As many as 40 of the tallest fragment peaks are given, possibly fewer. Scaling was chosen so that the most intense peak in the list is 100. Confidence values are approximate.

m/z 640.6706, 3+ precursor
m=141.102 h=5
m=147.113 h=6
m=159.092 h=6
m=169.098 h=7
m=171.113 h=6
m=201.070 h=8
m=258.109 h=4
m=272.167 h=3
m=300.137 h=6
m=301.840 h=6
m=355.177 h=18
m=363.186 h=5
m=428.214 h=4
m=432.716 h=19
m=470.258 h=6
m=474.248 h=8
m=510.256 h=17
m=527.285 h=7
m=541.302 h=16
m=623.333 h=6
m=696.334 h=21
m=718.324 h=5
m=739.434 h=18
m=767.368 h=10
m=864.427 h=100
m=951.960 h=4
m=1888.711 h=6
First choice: VAVQELVMSVPAWFTDK
Chance of being right: 99%
Alternatives: none found
Chemical formula: C89H138N20O25S
Calculated monoisotopic mass: 1918.9863 Da
Precursor error: +1.9 ppm
Explained intensity: 82%
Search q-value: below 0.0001
From protein: Heat shock protein Hsp88 (SMACR_01721, A0A8S8ZYJ1)
Location: 134-150
Neutral mass: 1918.990 Da
Order not shown by the fragments: V1-A2, V3-E5, L6-V7, M8-V10, T15-D16
Ion assignments:
- internal PA-CO, 141.102
- y1, 147.113
- imm(W), 159.092
- internal PA, 169.098
- b2, 171.113
- internal QE, 258.109
- internal PAW, 355.177
- y3, 363.186
- internal AVQE, 428.214
- y7++, 432.716
- internal VQEL, 470.258
- y4, 510.256
- b5, 527.285
- b6-NH3, 623.333
- y5, 696.334
- internal PAWFTD, 718.324
- b7, 739.434
- y6, 767.368
- y7, 864.427

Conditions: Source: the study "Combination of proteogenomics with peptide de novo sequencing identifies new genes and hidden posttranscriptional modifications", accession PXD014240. Organism of origin: Sordaria macrospora. Digestion was done with trypsin.